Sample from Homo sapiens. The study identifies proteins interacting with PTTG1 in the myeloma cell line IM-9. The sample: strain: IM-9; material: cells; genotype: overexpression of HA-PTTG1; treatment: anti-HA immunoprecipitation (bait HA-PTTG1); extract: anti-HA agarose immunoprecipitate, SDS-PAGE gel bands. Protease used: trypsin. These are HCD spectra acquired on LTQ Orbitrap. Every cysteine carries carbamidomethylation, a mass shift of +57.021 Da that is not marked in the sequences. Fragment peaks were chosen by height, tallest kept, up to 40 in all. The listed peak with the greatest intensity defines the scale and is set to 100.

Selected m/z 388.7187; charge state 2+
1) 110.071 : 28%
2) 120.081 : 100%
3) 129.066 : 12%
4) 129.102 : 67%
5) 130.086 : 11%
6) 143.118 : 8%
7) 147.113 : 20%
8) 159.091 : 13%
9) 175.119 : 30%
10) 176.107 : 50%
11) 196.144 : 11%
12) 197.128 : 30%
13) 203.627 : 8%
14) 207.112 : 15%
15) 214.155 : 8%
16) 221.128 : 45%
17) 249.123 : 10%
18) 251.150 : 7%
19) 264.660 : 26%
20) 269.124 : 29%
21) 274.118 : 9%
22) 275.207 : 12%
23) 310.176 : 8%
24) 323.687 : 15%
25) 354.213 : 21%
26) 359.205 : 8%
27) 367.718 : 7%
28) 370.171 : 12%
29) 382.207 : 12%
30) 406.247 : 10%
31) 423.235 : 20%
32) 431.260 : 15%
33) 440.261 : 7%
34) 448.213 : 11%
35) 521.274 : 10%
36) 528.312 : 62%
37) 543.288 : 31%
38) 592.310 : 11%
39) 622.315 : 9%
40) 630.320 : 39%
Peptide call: FTPGNLK
Est. probability: 0.70
Observed mass: 775.423 Da
Fragment matches: imm. F (120.081); y1-H2O (129.102); y1-NH3 (130.086); y1 (147.113); a2 (221.128); b2 (249.123); y5++ (264.660); int. PGN (269.124); int. TPGN (370.171); int. PGNL (382.207); y4 (431.260); y5 (528.312); b6 (630.320)